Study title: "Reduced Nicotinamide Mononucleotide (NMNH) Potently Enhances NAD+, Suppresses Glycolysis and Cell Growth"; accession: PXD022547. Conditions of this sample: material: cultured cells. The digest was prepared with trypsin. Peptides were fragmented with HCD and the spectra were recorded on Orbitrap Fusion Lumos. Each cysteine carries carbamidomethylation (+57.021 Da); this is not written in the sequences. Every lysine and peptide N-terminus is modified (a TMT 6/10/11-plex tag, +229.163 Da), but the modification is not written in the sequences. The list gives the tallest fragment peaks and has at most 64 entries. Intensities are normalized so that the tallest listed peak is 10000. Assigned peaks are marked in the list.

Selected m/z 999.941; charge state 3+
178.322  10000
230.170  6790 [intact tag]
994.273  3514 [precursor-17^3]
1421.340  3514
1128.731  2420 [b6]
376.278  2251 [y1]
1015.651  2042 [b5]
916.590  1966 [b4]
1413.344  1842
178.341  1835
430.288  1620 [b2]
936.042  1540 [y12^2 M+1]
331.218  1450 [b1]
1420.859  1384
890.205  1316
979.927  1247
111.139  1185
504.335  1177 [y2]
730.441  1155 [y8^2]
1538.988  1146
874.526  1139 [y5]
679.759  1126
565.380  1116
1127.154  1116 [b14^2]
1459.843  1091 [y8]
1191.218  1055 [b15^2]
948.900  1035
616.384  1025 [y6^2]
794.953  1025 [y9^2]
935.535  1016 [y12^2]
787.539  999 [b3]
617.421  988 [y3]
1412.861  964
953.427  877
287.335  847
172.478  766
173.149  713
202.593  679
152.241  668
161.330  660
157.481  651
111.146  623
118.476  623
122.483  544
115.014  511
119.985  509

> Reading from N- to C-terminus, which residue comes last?
Residue: lysine (K).

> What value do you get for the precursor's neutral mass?
It is 2996.801 Da, since (m/z − 1.00728) × 3 gives that value.

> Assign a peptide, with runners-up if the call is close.
TVKEVLPALENNKEQIQK
Match confidence: confident, 99%
Lower-ranked matches: none

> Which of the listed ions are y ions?
y1, y2, y3, y5, y6, y8, y9 and y12.

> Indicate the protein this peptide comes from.
Prefoldin subunit 2 (PFDN2, Q9UHV9), residues 82 to 99.

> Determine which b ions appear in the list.
b1, b2, b3, b4, b5, b6, b14 and b15.

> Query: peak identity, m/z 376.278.
m/z 376.278 is assigned as y1, that is, the last residue (K), charge 1+.